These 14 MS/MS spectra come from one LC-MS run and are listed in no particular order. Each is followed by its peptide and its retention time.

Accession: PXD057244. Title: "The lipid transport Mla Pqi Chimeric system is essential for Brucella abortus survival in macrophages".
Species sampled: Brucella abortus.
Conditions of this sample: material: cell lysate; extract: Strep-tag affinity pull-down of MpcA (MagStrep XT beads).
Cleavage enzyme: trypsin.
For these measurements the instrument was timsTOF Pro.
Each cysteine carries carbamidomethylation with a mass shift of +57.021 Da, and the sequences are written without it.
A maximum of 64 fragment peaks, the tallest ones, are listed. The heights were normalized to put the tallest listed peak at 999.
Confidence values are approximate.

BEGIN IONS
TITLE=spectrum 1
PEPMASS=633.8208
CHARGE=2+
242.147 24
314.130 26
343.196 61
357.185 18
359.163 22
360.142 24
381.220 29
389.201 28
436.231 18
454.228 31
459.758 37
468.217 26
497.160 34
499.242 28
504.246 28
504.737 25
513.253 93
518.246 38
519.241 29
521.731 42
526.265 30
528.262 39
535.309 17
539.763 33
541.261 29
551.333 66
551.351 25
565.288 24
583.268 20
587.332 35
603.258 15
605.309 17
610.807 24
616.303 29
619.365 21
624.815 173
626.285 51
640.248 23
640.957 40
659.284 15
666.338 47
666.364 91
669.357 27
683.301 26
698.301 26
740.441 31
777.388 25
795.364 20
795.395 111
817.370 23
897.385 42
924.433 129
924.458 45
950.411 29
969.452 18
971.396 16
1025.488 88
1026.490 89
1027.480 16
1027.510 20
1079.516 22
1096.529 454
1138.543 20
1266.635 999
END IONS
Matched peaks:
551.333	y4
666.364	y5 +D
795.395	y6 +E
924.433	y7 +E
1025.488	y8 +T
513.253	y8++
1096.529	y9 +A
605.309	y10++ +I
242.147	b3 +GIA
343.196	b4 +T
817.370	b8
777.388	y6-H2O
389.201	y6-H2O++
504.246	y8-H2O++
504.737	y8-NH3++
1079.516	y9-NH3
539.763	y9-H2O++
454.228	b5-H2O
583.268	b6-H2O
698.301	b7-H2O
624.815	precursor-H2O++
1266.635	precursor
360.142	int(TEE)
1026.490	y8 M+1
Likeliest peptide: GIATEEDTFRK
Assignment confidence: firm
Recorded at 17.1 min

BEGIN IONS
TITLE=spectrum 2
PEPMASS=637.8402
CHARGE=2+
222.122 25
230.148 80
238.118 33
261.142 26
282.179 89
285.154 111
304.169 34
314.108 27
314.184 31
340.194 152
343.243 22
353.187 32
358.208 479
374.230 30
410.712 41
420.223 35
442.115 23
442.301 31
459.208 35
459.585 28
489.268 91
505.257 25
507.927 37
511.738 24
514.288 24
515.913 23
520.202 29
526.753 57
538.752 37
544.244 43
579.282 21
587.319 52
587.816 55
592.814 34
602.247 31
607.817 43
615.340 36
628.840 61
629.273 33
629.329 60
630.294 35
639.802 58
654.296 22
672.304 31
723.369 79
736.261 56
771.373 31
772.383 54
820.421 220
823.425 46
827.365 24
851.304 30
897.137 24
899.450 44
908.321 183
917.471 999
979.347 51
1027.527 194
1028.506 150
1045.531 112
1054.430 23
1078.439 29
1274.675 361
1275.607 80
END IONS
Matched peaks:
489.268	y4
723.369	y6 +AY
820.421	y7 +P
410.712	y7++
917.471	y8 +P
1045.531	y9 +Q
587.319	y10++ +K
230.148	b2 +TK
358.208	b3 +Q
353.187	y6-H2O++
899.450	y8-H2O
1027.527	y9-H2O
1028.506	y9-NH3
340.194	b3-H2O
628.840	precursor-H2O++
629.329	precursor-NH3++
1274.675	precursor
587.816	y10++ M+1
Likeliest peptide: TKQPPAYDQVK
Assignment confidence: firm
Recorded at 11.9 min

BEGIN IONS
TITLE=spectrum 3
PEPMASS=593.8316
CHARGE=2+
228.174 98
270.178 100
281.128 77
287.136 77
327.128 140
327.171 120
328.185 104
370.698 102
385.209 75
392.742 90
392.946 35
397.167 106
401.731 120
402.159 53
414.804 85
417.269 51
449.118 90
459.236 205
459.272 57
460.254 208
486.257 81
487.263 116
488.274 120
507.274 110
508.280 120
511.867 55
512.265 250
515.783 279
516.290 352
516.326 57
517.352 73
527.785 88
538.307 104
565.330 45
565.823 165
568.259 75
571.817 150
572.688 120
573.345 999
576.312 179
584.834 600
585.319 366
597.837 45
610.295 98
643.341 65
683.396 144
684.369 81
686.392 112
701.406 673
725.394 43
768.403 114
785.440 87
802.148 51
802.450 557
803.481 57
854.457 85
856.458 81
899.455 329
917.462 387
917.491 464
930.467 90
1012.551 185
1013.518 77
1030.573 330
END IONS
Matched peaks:
516.326	y4
573.345	y5 +G
701.406	y6 +Q
802.450	y7 +T
401.731	y7++
917.491	y8 +D
459.236	y8++
1030.573	y9 +L
515.783	y9++
565.330	y10++ +V
270.178	b3 +GVL
385.209	b4 +D
486.257	b5 +T
1012.551	b10
684.369	y6-NH3
785.440	y7-NH3
899.455	y8-H2O
1013.518	y9-NH3
507.274	y9-NH3++
584.834	precursor-H2O++
585.319	precursor-NH3++
287.136	int(TQG)
328.185	int(VLD)
402.159	int(DTQG)
516.290	y9++ M+1
Likeliest peptide: GVLDTQGVKNR
Assignment confidence: firm
Recorded at 14.6 min

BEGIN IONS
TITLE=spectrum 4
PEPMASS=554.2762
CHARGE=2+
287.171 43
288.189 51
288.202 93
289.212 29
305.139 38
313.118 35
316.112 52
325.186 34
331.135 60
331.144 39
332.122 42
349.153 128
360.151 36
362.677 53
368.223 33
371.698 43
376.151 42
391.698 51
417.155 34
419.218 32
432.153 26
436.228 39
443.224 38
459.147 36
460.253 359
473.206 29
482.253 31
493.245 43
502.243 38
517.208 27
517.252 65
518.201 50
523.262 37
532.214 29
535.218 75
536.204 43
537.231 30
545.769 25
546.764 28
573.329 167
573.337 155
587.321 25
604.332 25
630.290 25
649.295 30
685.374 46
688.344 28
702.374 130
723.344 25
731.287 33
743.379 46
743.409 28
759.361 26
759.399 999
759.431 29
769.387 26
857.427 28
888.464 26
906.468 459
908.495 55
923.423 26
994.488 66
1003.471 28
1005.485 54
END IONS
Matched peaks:
288.202	y2 +LR
460.253	y4 +GD
573.337	y5 +I
287.171	y5++
702.374	y6 +E
759.399	y7 +G
906.468	y8 +F
349.153	b3 +NSF
535.218	b5 +GE
443.224	y4-NH3
888.464	y8-H2O
331.144	b3-H2O
332.122	b3-NH3
517.208	b5-H2O
630.290	b6-H2O
545.769	precursor-NH3++
Likeliest peptide: NSFGEIGDLR
Assignment confidence: firm
Recorded at 32.0 min

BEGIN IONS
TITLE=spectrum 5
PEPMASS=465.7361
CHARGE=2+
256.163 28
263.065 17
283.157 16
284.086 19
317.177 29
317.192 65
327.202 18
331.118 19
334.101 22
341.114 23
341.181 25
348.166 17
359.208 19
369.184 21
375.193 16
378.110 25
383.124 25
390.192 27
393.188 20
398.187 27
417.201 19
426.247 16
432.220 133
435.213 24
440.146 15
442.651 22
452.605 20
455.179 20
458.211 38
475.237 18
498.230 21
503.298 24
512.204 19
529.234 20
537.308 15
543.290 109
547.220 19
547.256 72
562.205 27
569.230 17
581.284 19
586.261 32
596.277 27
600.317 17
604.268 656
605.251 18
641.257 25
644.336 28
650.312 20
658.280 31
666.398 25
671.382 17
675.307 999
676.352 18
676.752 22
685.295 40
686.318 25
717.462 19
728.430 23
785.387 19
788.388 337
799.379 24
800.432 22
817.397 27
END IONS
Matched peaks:
317.192	y3 +AAR
432.220	y4 +D
604.268	y6 +GD
675.307	y7 +A
788.388	y8 +L
256.163	b3 +AAL
327.202	b4 +A
529.234	y5-H2O
586.261	y6-H2O
658.280	y7-NH3
Likeliest peptide: AALAGDDAAR
Assignment confidence: firm
Recorded at 10.6 min

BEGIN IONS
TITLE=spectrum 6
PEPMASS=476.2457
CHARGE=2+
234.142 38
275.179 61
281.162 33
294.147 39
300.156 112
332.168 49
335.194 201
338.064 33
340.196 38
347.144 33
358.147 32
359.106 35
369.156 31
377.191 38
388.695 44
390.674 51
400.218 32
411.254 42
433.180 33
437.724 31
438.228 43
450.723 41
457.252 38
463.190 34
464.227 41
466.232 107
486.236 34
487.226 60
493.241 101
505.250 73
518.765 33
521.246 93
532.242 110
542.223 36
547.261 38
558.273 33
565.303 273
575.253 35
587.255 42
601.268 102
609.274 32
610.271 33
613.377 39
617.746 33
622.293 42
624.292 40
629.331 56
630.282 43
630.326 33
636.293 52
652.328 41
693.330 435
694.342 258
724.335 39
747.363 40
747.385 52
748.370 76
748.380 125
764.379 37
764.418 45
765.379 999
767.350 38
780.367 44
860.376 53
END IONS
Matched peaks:
234.142	y2 +SK
335.194	y3 +T
466.232	y4 +M
565.303	y5 +V
694.342	y6 +E
765.379	y7 +A
747.363	y7-H2O
300.156	int(VAE)
Likeliest peptide: SVAEVMTSK
Assignment confidence: firm
Recorded at 16.4 min

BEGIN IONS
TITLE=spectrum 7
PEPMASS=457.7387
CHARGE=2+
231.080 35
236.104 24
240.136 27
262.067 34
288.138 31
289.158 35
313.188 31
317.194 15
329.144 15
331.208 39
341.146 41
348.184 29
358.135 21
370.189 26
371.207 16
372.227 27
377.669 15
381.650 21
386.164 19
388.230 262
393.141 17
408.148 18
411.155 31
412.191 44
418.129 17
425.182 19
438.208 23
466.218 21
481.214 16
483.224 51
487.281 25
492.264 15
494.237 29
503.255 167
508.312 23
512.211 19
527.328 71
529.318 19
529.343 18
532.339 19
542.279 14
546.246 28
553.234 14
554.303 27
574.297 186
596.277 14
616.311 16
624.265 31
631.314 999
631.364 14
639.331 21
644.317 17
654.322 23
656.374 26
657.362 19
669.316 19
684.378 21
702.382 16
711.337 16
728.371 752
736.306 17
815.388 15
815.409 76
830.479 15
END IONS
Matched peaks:
317.194	y3 +AAR
388.230	y4 +A
503.255	y5 +D
574.297	y6 +A
631.314	y7 +G
728.371	y8 +P
815.409	y9 +S
669.316	b8
371.207	y4-NH3
711.337	y8-NH3
329.144	int(ADAA)
341.146	int(PGAD)
483.224	int(PGADAA)
Likeliest peptide: VSPGADAAAR
Assignment confidence: firm
Recorded at 9.3 min

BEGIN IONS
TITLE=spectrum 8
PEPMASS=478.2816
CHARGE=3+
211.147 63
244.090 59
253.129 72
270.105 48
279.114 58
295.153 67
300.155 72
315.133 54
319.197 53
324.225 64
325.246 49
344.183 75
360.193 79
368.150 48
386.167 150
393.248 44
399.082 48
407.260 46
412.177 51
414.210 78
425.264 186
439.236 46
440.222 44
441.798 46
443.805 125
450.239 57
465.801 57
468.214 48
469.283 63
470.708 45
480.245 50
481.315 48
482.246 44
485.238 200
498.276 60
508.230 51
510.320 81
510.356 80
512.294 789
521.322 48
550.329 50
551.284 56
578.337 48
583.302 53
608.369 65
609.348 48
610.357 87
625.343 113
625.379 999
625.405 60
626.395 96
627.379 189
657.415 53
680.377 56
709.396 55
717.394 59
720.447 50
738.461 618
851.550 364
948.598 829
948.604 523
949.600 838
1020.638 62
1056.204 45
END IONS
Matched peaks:
425.264	y3 +IHR
512.294	y4 +S
625.379	y5 +L
738.461	y6 +I
851.550	y7 +L
948.598	y8 +P
510.320	y9++ +A
300.155	b3 +VAE
485.238	b5 +NA
295.153	y2-NH3
720.447	y6-H2O
465.801	y8-H2O++
468.214	b5-NH3
386.167	int(AENA)
949.600	y8 M+1
Likeliest peptide: VAENAPLILSIHR
Assignment confidence: firm
Recorded at 35.9 min

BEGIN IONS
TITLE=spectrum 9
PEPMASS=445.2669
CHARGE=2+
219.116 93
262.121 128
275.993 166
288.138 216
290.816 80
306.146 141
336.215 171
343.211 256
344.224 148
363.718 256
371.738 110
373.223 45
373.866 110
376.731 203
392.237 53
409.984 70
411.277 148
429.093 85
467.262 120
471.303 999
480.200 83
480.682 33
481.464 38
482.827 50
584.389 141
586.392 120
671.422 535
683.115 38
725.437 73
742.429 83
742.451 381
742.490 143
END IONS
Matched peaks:
343.211	y3 +PAR
471.303	y4 +K
584.389	y5 +L
671.422	y6 +S
336.215	y6++
742.451	y7 +A
371.738	y7++
219.116	b2 +FA
306.146	b3 +S
725.437	y7-NH3
288.138	b3-H2O
Likeliest peptide: FASLKPAR
Assignment confidence: firm
Recorded at 14.7 min

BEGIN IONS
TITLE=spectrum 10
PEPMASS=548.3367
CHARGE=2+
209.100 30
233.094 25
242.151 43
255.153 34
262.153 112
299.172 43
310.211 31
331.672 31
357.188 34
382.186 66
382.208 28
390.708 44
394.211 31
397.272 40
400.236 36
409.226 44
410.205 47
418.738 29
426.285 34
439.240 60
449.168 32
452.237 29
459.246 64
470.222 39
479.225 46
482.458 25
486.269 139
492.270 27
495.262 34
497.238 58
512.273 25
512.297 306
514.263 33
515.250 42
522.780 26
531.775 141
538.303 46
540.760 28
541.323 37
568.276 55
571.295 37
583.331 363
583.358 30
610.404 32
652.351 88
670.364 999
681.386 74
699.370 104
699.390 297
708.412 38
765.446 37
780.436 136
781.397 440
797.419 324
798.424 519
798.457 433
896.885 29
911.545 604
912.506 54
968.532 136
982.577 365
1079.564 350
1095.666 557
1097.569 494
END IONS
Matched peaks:
486.269	y5
699.390	y7 +GR
798.457	y8 +V
911.545	y9 +I
982.577	y10 +A
610.404	b6
1095.666	precursor
426.285	int(IVGR)
439.240	int(RPNA)
Likeliest peptide: IAIVGRPNAGK
Assignment confidence: firm
Apparently also in the isolation window: EGLQSALHSR (2+, m/z 549.29): y2 262.153, y4 512.297, b5 515.250, y5 583.331, y6 670.364, b7 699.370, y7 798.424, y9 968.532
Recorded at 16.4 min

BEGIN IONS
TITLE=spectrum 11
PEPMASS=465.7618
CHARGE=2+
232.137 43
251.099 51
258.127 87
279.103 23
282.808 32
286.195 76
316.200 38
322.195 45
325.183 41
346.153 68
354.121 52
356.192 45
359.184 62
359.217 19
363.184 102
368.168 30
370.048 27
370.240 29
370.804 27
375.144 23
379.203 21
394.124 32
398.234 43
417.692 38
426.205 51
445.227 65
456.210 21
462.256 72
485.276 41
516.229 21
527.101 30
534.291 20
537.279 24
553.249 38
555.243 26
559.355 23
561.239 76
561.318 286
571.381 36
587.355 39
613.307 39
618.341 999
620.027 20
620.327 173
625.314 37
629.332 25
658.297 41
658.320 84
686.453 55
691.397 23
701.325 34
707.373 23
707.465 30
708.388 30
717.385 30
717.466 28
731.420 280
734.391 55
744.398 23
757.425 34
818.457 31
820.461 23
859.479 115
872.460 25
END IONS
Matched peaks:
232.137	y2 +GR
363.184	y3 +M
462.256	y4 +V
561.318	y5 +V
618.341	y6 +G
731.420	y7 +I
859.479	y9 +GA
346.153	y3-NH3
445.227	y4-NH3
Likeliest peptide: AGAIGVVMGR
Assignment confidence: firm
Recorded at 26.4 min

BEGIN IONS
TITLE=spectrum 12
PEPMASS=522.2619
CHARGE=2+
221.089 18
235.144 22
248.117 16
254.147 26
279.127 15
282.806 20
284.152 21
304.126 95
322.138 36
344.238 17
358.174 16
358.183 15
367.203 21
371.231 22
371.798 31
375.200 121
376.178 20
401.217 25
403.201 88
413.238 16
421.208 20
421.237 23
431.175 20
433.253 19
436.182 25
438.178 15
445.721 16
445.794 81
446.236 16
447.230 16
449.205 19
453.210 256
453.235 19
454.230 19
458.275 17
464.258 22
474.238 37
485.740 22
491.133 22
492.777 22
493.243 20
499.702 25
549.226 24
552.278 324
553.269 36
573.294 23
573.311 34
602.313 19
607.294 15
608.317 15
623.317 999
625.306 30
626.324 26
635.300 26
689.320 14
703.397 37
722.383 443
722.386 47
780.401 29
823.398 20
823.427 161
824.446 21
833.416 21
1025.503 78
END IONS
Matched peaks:
453.210	y3 +YDR
552.278	y4 +V
623.317	y5 +A
722.383	y6 +V
823.427	y7 +T
221.089	b2 +GY
322.138	b3 +T
421.208	b4 +V
436.182	y3-NH3
304.126	b3-H2O
403.201	b4-H2O
474.238	b5-H2O
573.311	b6-H2O
371.231	int(TVAV)
449.205	int(AVYD)
Likeliest peptide: GYTVAVYDR
Assignment confidence: firm
Recorded at 23.0 min

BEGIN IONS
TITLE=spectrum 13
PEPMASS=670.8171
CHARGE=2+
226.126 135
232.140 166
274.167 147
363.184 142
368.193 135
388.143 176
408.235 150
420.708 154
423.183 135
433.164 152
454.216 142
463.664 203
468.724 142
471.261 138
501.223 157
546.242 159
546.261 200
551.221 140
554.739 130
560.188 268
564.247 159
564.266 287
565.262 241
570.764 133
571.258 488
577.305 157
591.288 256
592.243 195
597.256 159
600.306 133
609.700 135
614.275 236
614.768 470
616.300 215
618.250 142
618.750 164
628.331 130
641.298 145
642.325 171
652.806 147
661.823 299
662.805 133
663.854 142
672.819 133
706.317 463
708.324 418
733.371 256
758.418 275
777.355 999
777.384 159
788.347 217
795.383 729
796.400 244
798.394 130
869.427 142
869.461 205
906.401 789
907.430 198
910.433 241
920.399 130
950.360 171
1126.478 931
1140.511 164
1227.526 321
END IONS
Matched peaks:
232.140	y2 +GR
363.184	y3 +M
591.288	y5 +EV
706.317	y6 +D
777.355	y7 +A
906.401	y8 +E
1126.478	y10 +GY
1227.526	y11 +T
614.275	y11++
564.266	b5
554.739	y10-H2O++
546.261	b5-H2O
Likeliest peptide: LTGYEADEVMGR
Assignment confidence: good
Recorded at 26.2 min

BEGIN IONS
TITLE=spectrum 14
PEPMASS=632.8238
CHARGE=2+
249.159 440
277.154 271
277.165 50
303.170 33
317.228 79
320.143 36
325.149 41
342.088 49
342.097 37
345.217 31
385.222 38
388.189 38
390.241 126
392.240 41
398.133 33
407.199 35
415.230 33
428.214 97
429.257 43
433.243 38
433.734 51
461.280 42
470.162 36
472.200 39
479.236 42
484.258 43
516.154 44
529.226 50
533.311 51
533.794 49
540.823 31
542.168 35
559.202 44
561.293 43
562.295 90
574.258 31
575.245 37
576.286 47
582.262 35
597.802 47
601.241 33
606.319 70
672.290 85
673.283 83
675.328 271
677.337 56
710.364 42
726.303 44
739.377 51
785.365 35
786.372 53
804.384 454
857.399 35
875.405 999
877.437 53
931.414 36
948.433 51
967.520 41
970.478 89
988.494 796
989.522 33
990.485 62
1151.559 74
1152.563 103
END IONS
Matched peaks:
561.293	y5
675.328	y6 +N
804.384	y7 +E
875.405	y8 +A
988.494	y9 +I
1151.559	y10 +Y
576.286	y10++
277.154	b2 +IY
390.241	b3 +I
461.280	b4 +A
948.433	b8
786.372	y7-H2O
857.399	y8-H2O
970.478	y9-H2O
931.414	b8-NH3
249.159	a2
428.214	int(IAEN)
1152.563	y10 M+1
Likeliest peptide: IYIAENEDIGK
Assignment confidence: firm
Recorded at 25.7 min